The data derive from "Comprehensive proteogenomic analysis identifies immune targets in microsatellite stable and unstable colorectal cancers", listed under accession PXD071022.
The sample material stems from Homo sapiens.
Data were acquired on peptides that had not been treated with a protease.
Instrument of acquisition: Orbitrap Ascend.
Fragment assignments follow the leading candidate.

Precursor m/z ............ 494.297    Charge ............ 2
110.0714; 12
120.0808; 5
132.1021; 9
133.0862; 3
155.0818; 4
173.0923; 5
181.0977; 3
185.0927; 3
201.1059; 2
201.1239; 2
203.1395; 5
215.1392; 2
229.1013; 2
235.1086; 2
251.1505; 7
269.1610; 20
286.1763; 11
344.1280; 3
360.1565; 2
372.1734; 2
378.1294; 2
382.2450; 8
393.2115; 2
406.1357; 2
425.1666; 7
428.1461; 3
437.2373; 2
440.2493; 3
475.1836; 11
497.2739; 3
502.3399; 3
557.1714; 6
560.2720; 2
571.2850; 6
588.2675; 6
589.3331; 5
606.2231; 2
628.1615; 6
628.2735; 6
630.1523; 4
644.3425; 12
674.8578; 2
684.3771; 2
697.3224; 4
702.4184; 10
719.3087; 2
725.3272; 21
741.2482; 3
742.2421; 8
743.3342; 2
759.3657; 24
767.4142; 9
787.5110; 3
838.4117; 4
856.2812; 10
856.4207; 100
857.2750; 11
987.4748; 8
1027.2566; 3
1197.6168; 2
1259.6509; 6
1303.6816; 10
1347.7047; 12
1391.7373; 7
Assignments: [(132.1021, "y1 +L"), (286.1763, "y3 +PG"), (787.5110, "y7"), (589.3331, "b5"), (702.4184, "b6 +I"), (173.0923, "a2"), (120.0808, "imm. F")]
First choice: AEFKLIPGL
How sure: high, 90%
Formula: C48H78N10O12
Theoretical neutral mass: 986.5801 Da
Share of listed intensity explained: 10%
Backbone bonds with an ion: 4 of 8
Observed mass: 986.579 Da
Residues whose order the peaks leave open: A1-E2, F3-L5, P7-G8
Further peaks fit a co-eluting peptide: MPDFDLHL (2+, m/z 494.24): b2 229.1013, y2 269.1610, b3 344.1280, y3 382.2450, y4 497.2739, b5 606.2231, y5 644.3425, b6 719.3087, y6 759.3657, y7 856.4207